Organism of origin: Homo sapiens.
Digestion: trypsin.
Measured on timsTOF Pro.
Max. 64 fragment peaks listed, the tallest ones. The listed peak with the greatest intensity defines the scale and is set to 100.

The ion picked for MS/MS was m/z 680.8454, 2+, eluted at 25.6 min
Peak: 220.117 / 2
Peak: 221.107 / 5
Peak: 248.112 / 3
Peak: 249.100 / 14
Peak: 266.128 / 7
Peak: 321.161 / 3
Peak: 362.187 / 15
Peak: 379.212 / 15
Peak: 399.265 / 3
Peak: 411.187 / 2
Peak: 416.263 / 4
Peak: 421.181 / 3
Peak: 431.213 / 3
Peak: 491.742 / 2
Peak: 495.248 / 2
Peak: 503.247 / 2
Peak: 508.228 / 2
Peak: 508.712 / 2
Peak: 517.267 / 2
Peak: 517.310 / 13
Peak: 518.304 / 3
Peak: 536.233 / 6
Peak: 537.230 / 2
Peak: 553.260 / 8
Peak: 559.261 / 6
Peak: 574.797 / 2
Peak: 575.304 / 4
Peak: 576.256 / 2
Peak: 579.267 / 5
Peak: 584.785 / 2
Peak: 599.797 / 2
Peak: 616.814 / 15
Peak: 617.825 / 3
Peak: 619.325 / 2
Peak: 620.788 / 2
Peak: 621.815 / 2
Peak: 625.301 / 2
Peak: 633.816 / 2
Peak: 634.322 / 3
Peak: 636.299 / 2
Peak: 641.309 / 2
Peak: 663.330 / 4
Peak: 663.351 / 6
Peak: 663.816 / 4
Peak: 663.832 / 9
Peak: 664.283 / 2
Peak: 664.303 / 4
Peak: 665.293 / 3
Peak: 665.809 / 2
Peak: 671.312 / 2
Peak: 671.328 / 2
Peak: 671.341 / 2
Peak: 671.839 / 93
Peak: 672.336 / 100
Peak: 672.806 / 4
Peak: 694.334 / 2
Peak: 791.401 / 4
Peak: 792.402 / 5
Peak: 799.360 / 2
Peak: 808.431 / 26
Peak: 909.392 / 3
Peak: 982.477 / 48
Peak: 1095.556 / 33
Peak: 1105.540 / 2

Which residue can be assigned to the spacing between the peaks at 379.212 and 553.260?
The distance between the peaks is 174.048, which fits the residue mass of cysteine (C) with propionamide, 174.046.

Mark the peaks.
y(3) +QLR at 416.263, y(4) +T at 517.310, y(6) +QY at 808.431, y(7) +C[Propionamide] at 982.477, y(7)^2 at 491.742, y(8) +L at 1095.556, y(9)^2 +H at 616.814, b(2) +QH at 266.128, b(3) +L at 379.212, b(4) +C[Propionamide] at 553.260, y(5)-NH3 at 663.351, y(6)-NH3 at 791.401, b(2)-H2O at 248.112, b(2)-NH3 at 249.100, b(3)-NH3 at 362.187, b(4)-NH3 at 536.233, b(5)-NH3 at 664.283, b(9)-H2O^2 at 584.785, p-H2O^2 at 671.839, p-NH3^2 at 672.336

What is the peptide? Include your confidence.
QHLC[Propionamide]QYTQLR
Conf.: high
Alternatives: none found

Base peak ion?
Ion: p-NH3^2. m/z: 672.336. Corresponds to the whole peptide after loss of ammonia.